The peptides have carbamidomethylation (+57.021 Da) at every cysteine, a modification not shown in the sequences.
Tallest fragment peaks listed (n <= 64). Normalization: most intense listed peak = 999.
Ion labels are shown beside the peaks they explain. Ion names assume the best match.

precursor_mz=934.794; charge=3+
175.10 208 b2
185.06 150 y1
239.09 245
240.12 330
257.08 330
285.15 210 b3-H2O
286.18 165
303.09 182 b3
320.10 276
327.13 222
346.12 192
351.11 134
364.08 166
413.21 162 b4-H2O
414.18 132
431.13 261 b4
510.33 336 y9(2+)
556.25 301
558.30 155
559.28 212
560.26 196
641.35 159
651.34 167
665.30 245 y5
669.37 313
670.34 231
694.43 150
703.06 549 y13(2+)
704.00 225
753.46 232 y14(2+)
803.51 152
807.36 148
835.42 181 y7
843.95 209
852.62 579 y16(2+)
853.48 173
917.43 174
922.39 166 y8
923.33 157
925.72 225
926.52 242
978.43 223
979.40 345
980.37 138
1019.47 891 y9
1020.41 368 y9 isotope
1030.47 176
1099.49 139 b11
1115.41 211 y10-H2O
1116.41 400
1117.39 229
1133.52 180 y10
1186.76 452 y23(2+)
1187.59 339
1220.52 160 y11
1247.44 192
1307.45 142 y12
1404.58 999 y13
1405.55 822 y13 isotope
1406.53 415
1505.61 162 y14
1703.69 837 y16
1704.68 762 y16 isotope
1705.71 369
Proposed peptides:
#1 SSQQPAASTQLPTTPSSNPSGLNQHTR(+10) (secure)
Modifications: a heavy SILAC label on R27; Cleavages seen: 14 of 26; Precursor neutral mass: 2801.360 Da; Stretches of unproven order: P5-L11, P12-T13, G21-L22, N23-T26

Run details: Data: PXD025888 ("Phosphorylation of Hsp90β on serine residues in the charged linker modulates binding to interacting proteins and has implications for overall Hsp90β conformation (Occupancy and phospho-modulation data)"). Organism of origin: Homo sapiens. Tandem mass spectra were obtained on Orbitrap Fusion. Fragments were measured at unit resolution, so match them within 0.5 m/z.